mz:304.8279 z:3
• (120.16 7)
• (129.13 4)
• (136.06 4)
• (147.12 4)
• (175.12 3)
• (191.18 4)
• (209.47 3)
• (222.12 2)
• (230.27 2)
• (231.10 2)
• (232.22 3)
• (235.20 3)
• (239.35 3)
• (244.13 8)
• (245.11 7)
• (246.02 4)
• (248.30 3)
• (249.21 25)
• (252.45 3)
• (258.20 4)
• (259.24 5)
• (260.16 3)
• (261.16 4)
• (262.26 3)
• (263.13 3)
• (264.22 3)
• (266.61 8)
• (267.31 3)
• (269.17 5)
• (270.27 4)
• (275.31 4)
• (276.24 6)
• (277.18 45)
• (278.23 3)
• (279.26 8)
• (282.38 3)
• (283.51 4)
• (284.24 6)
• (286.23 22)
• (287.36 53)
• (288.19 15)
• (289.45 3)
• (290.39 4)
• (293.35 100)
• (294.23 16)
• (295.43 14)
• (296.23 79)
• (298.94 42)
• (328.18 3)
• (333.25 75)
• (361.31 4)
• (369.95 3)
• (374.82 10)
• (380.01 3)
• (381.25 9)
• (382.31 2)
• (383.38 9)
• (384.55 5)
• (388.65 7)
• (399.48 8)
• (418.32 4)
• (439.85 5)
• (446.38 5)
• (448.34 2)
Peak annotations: 147.12 is y1 +K, 381.25 is y3 +SF, 383.38 is y6^2 +RNN, 286.23 is b2-H2O, 298.94 is p-H2O^3, 382.31 is y3+i
Peptide candidates:
* FRNNSFK | 0.80

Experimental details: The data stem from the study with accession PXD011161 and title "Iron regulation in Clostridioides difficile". The specimen is from Clostridioides difficile 050-P50-2011. The sample: material: cells (cytoplasmic proteome); genotype: wild type; treatment: low iron; dose: 0.2 µM iron; time: exponential growth phase; medium: Clostridium difficile minimal medium (CDMM). The peptides come from proteins digested with trypsin. Acquisition details: instrument LTQ Orbitrap Elite, fragmentation CID. Fragment m/z values are accurate only to about 0.5.